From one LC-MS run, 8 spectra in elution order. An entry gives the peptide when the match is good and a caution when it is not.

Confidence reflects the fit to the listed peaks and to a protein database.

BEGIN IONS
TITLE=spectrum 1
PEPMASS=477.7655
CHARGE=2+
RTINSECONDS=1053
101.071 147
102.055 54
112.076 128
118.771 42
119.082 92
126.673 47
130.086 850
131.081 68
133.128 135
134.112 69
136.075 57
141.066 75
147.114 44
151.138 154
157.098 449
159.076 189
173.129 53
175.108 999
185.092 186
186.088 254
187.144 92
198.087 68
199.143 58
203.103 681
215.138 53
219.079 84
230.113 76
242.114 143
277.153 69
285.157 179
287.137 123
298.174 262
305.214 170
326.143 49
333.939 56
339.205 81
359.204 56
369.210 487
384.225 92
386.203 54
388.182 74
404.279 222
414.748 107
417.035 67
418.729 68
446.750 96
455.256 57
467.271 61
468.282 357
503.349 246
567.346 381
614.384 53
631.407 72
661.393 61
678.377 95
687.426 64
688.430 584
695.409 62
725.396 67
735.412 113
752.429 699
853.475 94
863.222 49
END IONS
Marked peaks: 151.138 [y1 +K(+4)] | 298.174 [y2 +M(ox)] | 369.210 [y3 +A] | 468.282 [y4 +V] | 567.346 [y5 +V] | 695.409 [y6 +Q] | 752.429 [y7 +G] | 853.475 [y8 +T] | 203.103 [b2 +TT] | 388.182 [b4 +GQ] | 133.128 [y1-18] | 134.112 [y1-17] | 305.214 [y3-64] | 404.279 [y4-64] | 503.349 [y5-64] | 631.407 [y6-64] | 678.377 [y6-17] | 688.430 [y7-64] | 418.729 [y8-17^2+] | 185.092 [b2-18] | 242.114 [b3-18] | 175.108 [a2] | 131.081 [internal-TG-28] | 141.066 [internal-TG-18] | 159.076 [internal-TG] | 186.088 [internal-GQ] | 199.143 [internal-VV] | 219.079 [internal-AM(ox)] | 285.157 [internal-GQV] | 287.137 [internal-TGQ] | 384.225 [internal-GQVV] | 386.203 [internal-TGQV] | 101.071 [immonium Q]
Best candidate: TTGQVVAM(ox)K(+4) (very high, 99%)
Calculated monoisotopic mass: 953.5154 Da
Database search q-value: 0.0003
From protein: Cyclin-dependent kinase 1 (CDK1, P06493)
Stretches of unproven order: none

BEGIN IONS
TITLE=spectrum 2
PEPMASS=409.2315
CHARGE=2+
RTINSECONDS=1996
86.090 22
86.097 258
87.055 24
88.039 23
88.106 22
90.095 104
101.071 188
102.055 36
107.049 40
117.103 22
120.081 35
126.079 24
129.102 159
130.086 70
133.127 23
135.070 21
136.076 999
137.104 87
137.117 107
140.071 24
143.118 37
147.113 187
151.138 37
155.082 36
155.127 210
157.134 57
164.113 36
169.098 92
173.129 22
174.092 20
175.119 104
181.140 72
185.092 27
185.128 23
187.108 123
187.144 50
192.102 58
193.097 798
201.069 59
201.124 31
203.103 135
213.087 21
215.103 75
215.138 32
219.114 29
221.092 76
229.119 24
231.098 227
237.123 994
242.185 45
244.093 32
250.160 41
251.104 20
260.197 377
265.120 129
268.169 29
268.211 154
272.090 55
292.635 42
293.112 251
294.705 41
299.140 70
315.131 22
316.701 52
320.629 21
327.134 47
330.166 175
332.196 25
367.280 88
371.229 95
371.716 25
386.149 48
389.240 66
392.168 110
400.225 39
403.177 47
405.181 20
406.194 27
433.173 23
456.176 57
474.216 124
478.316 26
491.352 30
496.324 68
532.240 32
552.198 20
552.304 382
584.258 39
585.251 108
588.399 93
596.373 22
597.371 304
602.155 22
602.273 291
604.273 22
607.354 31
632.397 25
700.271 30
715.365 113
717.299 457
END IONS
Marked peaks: 155.127 [y1 +K(+8)] | 268.211 [y2 +L] | 367.280 [y3 +V] | 496.324 [y4 +E] | 597.371 [y5 +T] | 221.092 [b2 +GY] | 137.117 [y1-18] | 478.316 [y4-18] | 371.716 [y6-18^2+] | 433.173 [b4-18] | 532.240 [b5-18] | 193.097 [a2] | 400.225 [precursor-18^2+] | 330.166 [internal-TEV] | 86.097 [immonium L/I] | 102.055 [immonium E] | 136.076 [immonium Y]
Best candidate: GYTEVLK(+8) (moderate, 75%)

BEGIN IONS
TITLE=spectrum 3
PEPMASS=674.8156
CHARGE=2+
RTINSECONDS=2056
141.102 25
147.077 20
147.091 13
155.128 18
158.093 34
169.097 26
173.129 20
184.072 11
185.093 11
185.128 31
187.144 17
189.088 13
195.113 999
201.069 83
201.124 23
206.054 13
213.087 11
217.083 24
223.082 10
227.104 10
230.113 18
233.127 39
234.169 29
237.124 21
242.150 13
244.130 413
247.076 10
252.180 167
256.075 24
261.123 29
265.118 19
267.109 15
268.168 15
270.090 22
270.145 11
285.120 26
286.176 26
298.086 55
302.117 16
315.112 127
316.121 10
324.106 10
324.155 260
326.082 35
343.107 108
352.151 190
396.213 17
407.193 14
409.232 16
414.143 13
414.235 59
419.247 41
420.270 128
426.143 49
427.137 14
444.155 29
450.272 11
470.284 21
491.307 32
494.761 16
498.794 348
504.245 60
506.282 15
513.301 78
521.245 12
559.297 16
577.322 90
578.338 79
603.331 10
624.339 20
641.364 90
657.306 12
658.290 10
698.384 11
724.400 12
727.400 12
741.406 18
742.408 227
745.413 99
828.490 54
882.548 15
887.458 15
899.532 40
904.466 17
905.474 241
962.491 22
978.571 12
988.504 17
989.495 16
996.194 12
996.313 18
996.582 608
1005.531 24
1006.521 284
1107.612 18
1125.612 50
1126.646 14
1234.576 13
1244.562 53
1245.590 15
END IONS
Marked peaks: 185.128 [y1 +R[+10.0083]] | 286.176 [y2 +T] | 414.235 [y3 +Q] | 513.301 [y4 +V] | 641.364 [y5 +Q] | 742.408 [y6 +T] | 905.474 [y7 +Y] | 1006.521 [y8 +T] | 1234.576 [y9 +C[+125.0477]] | 343.107 [b2 +NC[+125.0477]] | 444.155 [b3 +T] | 268.168 [y2-18] | 624.339 [y5-17] | 724.400 [y6-18] | 887.458 [y7-18] | 988.504 [y8-18] | 989.495 [y8-17] | 494.761 [y8-18^2+] | 326.082 [b2-17] | 426.143 [b3-18] | 315.112 [a2]
Best candidate: NC[+125.0477]TYTQVQTR[+10.0083] (high, 90%)

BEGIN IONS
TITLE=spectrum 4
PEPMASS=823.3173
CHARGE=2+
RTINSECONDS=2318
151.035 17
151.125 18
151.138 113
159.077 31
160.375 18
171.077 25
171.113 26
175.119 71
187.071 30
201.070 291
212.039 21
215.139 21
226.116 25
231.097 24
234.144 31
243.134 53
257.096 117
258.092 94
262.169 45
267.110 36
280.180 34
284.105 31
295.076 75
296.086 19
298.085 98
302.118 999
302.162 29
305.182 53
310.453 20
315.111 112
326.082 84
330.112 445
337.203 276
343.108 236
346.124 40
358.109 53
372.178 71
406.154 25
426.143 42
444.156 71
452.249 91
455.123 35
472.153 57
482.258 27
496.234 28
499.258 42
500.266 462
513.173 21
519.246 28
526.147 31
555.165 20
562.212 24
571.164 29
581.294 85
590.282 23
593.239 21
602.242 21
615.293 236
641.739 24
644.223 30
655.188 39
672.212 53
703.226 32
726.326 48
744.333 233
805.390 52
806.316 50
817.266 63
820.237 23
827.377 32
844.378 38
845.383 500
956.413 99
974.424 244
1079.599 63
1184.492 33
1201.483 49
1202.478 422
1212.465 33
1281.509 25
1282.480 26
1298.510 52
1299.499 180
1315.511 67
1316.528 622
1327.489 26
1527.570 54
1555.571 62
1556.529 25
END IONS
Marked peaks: 151.138 [y1 +K[+4.0251]] | 280.180 [y2 +E] | 337.203 [y3 +G] | 500.266 [y4 +Y] | 615.293 [y5 +D] | 744.333 [y6 +E] | 845.383 [y7 +T] | 974.424 [y8 +E] | 1202.478 [y9 +C[+125.0477]] | 1316.528 [y10 +N] | 330.112 [b2 +TC[+125.0477]] | 444.156 [b3 +N] | 672.212 [b4 +C[+125.0477]] | 262.169 [y2-18] | 482.258 [y4-18] | 726.326 [y6-18] | 827.377 [y7-18] | 956.413 [y8-18] | 1298.510 [y10-18] | 1299.499 [y10-17] | 1527.570 [y11-17] | 426.143 [b3-18] | 655.188 [b4-17] | 302.118 [a2] | 159.077 [internal-GE-28] | 187.071 [internal-GE] | 231.097 [internal-ET] | 315.111 [internal-C[+125.0477]N-28] | 343.108 [internal-C[+125.0477]N] | 346.124 [internal-TED] | 358.109 [internal-C[+125.0477]E] | 472.153 [internal-NC[+125.0477]E] | 571.164 [internal-C[+125.0477]NC[+125.0477]]
Best candidate: TC[+125.0477]NC[+125.0477]ETEDYGEK[+4.0251] (high, 90%)
From protein: Heterogeneous nuclear ribonucleoprotein U (HNRNPU, Q00839)

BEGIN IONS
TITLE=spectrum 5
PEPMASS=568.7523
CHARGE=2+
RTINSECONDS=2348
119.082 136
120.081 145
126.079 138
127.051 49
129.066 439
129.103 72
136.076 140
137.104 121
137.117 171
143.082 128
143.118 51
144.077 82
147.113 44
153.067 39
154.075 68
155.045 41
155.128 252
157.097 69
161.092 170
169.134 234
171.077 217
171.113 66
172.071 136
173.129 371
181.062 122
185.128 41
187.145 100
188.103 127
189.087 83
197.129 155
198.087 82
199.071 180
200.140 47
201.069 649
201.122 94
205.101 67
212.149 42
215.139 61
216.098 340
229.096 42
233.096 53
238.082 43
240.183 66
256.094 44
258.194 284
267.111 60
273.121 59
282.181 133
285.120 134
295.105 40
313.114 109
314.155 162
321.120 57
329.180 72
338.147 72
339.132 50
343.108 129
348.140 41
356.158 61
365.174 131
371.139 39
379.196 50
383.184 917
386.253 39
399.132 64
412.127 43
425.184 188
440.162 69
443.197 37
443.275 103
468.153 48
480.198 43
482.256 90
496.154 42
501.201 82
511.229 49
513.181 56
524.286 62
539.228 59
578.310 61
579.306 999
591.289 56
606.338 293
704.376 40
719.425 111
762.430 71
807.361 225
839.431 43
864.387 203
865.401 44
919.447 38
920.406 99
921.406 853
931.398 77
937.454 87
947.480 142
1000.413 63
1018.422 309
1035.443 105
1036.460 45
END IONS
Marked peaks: 155.128 [y1 +K[+8.0142]] | 383.184 [y2 +C[+125.0477]] | 482.256 [y3 +V] | 579.306 [y4 +P] | 807.361 [y5 +C[+125.0477]] | 864.387 [y6 +G] | 921.406 [y7 +G] | 1035.443 [y8 +N] | 216.098 [b2 +TN] | 273.121 [b3 +G] | 137.117 [y1-18] | 365.174 [y2-18] | 1018.422 [y8-17] | 198.087 [b2-18] | 199.071 [b2-17] | 256.094 [b3-17] | 313.114 [b4-17] | 188.103 [a2] | 229.096 [internal-NGG] | 343.108 [internal-GGC[+125.0477]] | 425.184 [internal-C[+125.0477]PV] | 440.162 [internal-GGC[+125.0477]P]
Best candidate: TNGGC[+125.0477]PVC[+125.0477]K[+8.0142] (high, 90%)
From protein: CREB-binding protein (CREBBP, Q92793)

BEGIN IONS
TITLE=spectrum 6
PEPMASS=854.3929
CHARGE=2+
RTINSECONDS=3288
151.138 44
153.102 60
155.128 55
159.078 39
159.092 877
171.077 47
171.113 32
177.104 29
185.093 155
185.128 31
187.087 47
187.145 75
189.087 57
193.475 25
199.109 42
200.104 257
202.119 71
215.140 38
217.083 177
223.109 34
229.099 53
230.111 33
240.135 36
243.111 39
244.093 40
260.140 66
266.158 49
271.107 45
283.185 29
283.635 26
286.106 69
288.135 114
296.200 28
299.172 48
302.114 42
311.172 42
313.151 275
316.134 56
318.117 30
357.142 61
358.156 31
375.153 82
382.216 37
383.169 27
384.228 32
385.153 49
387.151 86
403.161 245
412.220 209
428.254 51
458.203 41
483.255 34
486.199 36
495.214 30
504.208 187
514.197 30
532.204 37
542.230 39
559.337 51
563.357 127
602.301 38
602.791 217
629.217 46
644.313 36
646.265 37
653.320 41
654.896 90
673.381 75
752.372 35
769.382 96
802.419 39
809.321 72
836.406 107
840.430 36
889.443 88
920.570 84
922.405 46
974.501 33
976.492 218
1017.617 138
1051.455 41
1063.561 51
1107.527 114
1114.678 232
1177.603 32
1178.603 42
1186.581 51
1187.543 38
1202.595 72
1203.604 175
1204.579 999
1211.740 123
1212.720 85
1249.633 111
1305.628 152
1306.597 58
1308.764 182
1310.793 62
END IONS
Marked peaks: 155.128 [y1 +K(+8)] | 283.185 [y2 +Q] | 559.337 [y4 +YL] | 673.381 [y5 +N] | 802.419 [y6 +E] | 889.443 [y7 +S] | 976.492 [y8 +S] | 1107.527 [y9 +M] | 1204.579 [y10 +P] | 602.791 [y10^2+] | 1305.628 [y11 +T] | 653.320 [y11^2+] | 217.083 [b2 +TD] | 403.161 [b3 +W] | 504.208 [b4 +T] | 266.158 [y2-17] | 1186.581 [y10-18] | 1187.543 [y10-17] | 644.313 [y11-18^2+] | 385.153 [b3-18] | 486.199 [b4-18] | 189.087 [a2] | 171.113 [internal-TP-28] | 199.109 [internal-TP] | 244.093 [internal-EN] | 260.140 [internal-WT-28] | 288.135 [internal-WT] | 302.114 [internal-DW] | 316.134 [internal-PMS] | 159.092 [immonium W]
Best candidate: TDWTPMSSENYLQK(+8) (very high, 99%)
Calculated monoisotopic mass: 1706.7701 Da
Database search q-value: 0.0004
From protein: Tumor necrosis factor receptor superfamily member 11A (TNFRSF11A, Q9Y6Q6)
Stretches of unproven order: T1-D2, Y11-L12

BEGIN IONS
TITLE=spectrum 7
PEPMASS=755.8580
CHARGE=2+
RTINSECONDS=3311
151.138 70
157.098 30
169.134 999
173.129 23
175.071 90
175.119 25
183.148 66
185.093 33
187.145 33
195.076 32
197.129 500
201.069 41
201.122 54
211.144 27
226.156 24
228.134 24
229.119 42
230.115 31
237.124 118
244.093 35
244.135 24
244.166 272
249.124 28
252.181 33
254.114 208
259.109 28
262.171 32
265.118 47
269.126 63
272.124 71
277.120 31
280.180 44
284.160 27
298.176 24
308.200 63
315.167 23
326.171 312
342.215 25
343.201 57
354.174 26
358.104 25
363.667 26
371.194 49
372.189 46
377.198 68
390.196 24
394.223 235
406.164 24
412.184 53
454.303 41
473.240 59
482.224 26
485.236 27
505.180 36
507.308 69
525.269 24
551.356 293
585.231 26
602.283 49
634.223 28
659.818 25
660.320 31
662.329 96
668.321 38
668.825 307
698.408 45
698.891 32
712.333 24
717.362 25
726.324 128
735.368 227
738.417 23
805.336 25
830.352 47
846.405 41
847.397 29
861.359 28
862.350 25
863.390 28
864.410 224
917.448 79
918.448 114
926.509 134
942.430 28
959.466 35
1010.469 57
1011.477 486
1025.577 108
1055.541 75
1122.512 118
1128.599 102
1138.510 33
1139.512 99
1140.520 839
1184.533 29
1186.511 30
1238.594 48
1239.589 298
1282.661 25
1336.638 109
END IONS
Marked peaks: 151.138 [y1 +K[+4.0251]] | 280.180 [y2 +E] | 394.223 [y3 +N] | 507.308 [y4 +I] | 735.368 [y5 +C[+125.0477]] | 864.410 [y6 +E] | 1011.477 [y7 +F] | 1140.520 [y8 +E] | 1239.589 [y9 +V] | 1336.638 [y10 +P] | 668.825 [y10^2+] | 712.333 [y11^2+ +S] | 175.071 [b2 +SS] | 272.124 [b3 +P] | 371.194 [b4 +V] | 262.171 [y2-18] | 377.198 [y3-17] | 717.362 [y5-18] | 846.405 [y6-18] | 1122.512 [y8-18] | 659.818 [y10-18^2+] | 254.114 [b3-18] | 482.224 [b5-18] | 343.201 [a4] | 157.098 [internal-SP-28] | 169.134 [internal-PV-28] | 185.093 [internal-SP] | 197.129 [internal-PV] | 201.122 [internal-VE-28] | 228.134 [internal-IN] | 229.119 [internal-VE] | 244.093 [internal-NE] | 249.124 [internal-EF-28] | 259.109 [internal-EF-18] | 277.120 [internal-EF] | 284.160 [internal-SPV] | 326.171 [internal-PVE] | 406.164 [internal-EFE] | 473.240 [internal-PVEF] | 585.231 [internal-EC[+125.0477]IN] | 602.283 [internal-PVEFE] | 634.223 [internal-EFEC[+125.0477]] | 660.320 [y10-18^2+ iso1]
Best candidate: SSPVEFEC[+125.0477]INEK[+4.0251] (high, 90%)
From protein: Copine-3 (CPNE3, O75131)

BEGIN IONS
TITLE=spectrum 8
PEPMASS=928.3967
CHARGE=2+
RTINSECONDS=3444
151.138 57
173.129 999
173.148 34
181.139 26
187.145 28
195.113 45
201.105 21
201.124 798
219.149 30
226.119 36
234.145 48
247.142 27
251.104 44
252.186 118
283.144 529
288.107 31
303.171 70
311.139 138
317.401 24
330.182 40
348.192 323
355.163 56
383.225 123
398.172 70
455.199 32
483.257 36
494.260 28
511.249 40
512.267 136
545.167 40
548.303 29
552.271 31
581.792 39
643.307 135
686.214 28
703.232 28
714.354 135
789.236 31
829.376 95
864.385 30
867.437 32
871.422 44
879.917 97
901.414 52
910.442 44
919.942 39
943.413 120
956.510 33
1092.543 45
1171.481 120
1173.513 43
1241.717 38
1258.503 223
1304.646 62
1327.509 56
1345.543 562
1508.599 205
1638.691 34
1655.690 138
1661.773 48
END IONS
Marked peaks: 151.138 [y1 +K[+4.0251]] | 252.186 [y2 +T] | 383.225 [y3 +M] | 512.267 [y4 +E] | 643.307 [y5 +M] | 714.354 [y6 +A] | 829.376 [y7 +D] | 943.413 [y8 +N] | 1171.481 [y9 +C[+125.0477]] | 1258.503 [y10 +S] | 1345.543 [y11 +S] | 1508.599 [y12 +Y] | 1655.690 [y13 +F] | 201.124 [b2 +TV] | 348.192 [b3 +F] | 511.249 [b4 +Y] | 494.260 [y4-18] | 330.182 [b3-18] | 1327.509 [b11-17] | 173.129 [a2] | 483.257 [a4] | 219.149 [internal-VF-28] | 247.142 [internal-VF] | 251.104 [internal-YS] | 283.144 [internal-FY-28] | 311.139 [internal-FY] | 398.172 [internal-FYS] | 545.167 [internal-SC[+125.0477]ND]
Best candidate: TVFYSSC[+125.0477]NDAMEMTK[+4.0251] (high, 90%)
From protein: Outer kinetochore KNL1 complex subunit KNL1 (KNL1, Q8NG31)

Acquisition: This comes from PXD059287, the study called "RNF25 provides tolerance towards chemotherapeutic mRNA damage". The sample originates from Homo sapiens. Experimental condition: strain: HAP1; material: cells; dose: 5 µM; time: 4 hours; extract: diGly (ubiquitin remnant) peptide enrichment. The proteins underwent trypsin digestion. Instrument = Q Exactive Plus; fragmentation = HCD.